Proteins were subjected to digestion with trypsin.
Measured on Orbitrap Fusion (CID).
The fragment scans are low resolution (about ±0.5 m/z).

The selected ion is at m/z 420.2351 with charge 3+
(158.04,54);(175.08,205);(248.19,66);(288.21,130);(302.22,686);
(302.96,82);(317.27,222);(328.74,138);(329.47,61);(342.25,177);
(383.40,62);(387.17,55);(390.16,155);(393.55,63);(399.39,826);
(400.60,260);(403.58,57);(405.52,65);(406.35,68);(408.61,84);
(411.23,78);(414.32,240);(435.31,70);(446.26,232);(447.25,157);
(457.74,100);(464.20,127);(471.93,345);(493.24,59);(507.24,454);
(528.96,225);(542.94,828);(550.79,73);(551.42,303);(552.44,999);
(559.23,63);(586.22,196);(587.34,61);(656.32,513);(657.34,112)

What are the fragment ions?
175.08 -> y1+, 317.27 -> y3+, 446.26 -> y4+, 559.23 -> y5+, 656.32 -> y6+, 328.74 -> y6++, 435.31 -> y8++, 390.16 -> b1+, 302.22 -> b3++, 471.93 -> b6++, 507.24 -> b7++, 542.94 -> b8++, 158.04 -> y1-NH3+, 586.22 -> b3-NH3+, 414.32 -> precursor-H2O+++, 587.34 -> b3-NH3+ 13C, 657.34 -> y6+ 13C

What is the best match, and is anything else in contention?
(+229.16)-C(+57.02)GRPLEAAR 99%

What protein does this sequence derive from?
tRNA-splicing endonuclease positive effector (PAPYR_10549, A0ABQ8U5S2), residues 2406 to 2414.

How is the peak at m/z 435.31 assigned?
The peak at m/z 435.31 is y8++: the last 8 residues (GRPLEAAR), charge 2+.

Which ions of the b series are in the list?
b1, b3, b6, b7 and b8.